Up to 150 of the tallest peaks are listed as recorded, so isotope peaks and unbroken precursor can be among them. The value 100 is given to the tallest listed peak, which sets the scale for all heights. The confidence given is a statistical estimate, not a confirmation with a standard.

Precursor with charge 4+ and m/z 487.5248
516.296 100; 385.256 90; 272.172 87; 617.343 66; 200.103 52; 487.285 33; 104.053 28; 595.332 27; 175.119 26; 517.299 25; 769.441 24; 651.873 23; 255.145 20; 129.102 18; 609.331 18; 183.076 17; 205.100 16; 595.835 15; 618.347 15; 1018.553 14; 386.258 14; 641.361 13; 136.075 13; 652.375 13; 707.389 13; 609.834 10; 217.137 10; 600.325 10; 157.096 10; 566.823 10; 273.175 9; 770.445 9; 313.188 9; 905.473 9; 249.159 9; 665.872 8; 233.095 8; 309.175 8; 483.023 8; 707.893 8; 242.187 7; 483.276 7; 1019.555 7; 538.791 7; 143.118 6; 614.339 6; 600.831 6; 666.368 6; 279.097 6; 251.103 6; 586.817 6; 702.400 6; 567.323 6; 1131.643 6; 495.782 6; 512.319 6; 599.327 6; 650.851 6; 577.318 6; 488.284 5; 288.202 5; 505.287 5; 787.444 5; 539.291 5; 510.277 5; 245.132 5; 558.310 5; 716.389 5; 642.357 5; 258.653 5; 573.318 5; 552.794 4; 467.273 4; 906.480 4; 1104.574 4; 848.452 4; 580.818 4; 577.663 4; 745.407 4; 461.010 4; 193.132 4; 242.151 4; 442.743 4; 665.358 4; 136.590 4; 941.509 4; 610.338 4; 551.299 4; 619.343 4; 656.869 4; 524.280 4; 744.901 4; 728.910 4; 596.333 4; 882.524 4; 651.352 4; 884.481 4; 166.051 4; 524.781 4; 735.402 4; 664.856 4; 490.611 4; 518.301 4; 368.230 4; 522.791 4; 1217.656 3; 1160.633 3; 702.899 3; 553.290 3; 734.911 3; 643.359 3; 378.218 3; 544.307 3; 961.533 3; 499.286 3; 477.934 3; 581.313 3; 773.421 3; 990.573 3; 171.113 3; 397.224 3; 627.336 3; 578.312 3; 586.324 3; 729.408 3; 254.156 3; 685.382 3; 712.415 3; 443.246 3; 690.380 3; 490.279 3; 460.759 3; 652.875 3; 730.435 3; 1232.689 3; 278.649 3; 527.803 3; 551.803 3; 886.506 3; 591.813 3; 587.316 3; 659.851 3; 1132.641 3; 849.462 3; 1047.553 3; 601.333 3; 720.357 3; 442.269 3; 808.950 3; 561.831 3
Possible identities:
* AQLKAEKDYIGLTMLPR (confidence 99%)
Chemical formula: C87H147N23O25S | Theoretical neutral mass: 1946.0659 Da | Precursor mass error: +2.1 ppm | Explained intensity: 67% | Cleavages seen: 13 of 16 | Protein: Small ribosomal subunit protein uS14 (rpsN, B2UP25) | Residues: 25-41
Interpreted peaks:
ion	m/z
y4	516.30
y3	385.26
y2	272.17
y5	617.34
b2	200.10
M immonium	104.05
y1	175.12
y4 iso1	517.30
y7-H2O	769.44
y2-NH3	255.15
b11²⁺	609.33
b2-NH3	183.08
int(TM-CO)	205.10
y5 iso1	618.35
y3 iso1	386.26
b6	641.36
Y immonium	136.08
b13-H2O²⁺	707.39
b11²⁺ iso1	609.83
int(ML-CO)	217.14
y5-NH3	600.33
y2 iso1	273.18
y7-H2O iso1	770.45
b3	313.19
b12²⁺	665.87
int(TM)	233.10
y5²⁺	309.18
precursor-H2O⁴⁺	483.02
b13-H2O²⁺ iso1	707.89
int(LK)	242.19
precursor-H2O⁴⁺ iso1	483.28
a9	1019.56
int(IG-CO)	143.12
b12²⁺ iso1	666.37
int(DY)	279.10
int(DY-CO)	251.10
b5	512.32
y5-H2O	599.33
y7	787.44
int(ML)	245.13
b13²⁺	716.39
y4²⁺	258.65
b10²⁺	580.82
y13-H2O²⁺ iso1	745.41
y3²⁺	193.13
int(QL)	242.15
b8²⁺	442.74
y2²⁺	136.59
b11²⁺ iso2	610.34
b12-H2O²⁺	656.87
b9²⁺	524.28
y13-H2O²⁺	744.90
y8-H2O	882.52
b8	884.48
b9²⁺ iso1	524.78
y4 iso2	518.30
y3-NH3	368.23
b11	1217.66
b10	1160.63
b13³⁺	477.93
int(IG)	171.11
y6-H2O	712.42
b8²⁺ iso1	443.25
y6	730.44
a10	1132.64
b9	1047.55
y5-NH3 iso1	601.33
int(LKAE)	442.27
y14-H2O²⁺	808.95

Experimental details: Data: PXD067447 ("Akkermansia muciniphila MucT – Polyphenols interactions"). Taxon: Akkermansia muciniphila ATCC BAA-835. Proteins were subjected to digestion with trypsin. The mass spectrometer used was Orbitrap Exploris 480, with HCD as the fragmentation method.